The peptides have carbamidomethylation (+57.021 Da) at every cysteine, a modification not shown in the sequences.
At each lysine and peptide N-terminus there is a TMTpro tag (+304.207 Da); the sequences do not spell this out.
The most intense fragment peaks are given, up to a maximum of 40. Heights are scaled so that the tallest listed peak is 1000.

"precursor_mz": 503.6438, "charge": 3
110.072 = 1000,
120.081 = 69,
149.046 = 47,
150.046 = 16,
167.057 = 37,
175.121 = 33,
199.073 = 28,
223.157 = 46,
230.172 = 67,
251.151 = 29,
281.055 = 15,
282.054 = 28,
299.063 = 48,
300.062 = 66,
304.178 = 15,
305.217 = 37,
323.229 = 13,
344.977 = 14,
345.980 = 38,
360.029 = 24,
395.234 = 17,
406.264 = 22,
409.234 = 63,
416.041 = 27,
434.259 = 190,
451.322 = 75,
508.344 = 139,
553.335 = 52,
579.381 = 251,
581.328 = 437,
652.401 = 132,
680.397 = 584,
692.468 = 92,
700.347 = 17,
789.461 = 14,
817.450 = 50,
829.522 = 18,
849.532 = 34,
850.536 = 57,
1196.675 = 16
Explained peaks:
  451.322 y(1) +K
  508.344 y(2) +G
  579.381 y(3) +A
  692.468 y(4) +L
  829.522 y(5) +H
  434.259 b(1) +E
  581.328 b(2) +F
  680.397 b(3) +V
  817.450 b(4) +H
  409.234 b(4)^2+
  406.264 a(1)
  553.335 a(2)
  652.401 a(3)
  789.461 a(4)
  223.157 int HL-CO
  251.151 int HL
  110.072 imm(H)
  120.081 imm(F)
  305.217 tag ion
Assignment: EFVHLAGK, 99%
Modifications: only the fixed ones | Elemental formula: C58[13C]14H115N13[15N]4O17 | Precursor mass error: +5.8 ppm | Matched intensity: 83% | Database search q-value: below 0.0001 | Observed mass: 1507.910 Da | Order not fixed by the main ion series: none

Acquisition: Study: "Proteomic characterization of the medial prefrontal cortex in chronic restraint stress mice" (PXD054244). The sample comes from Mus musculus. Chronic restraint stress was used to model depression in mice, and proteins of the medial prefrontal cortex were compared between stressed and control mice by TMT-labelled quantitative proteomics. Differential proteins were analysed for functional enrichment, pointing to synaptic function, autophagy and Wnt2b/beta-catenin signalling. Conditions of this sample: material: medial prefrontal cortex. Digested with trypsin. The spectra were recorded on Orbitrap Fusion Lumos.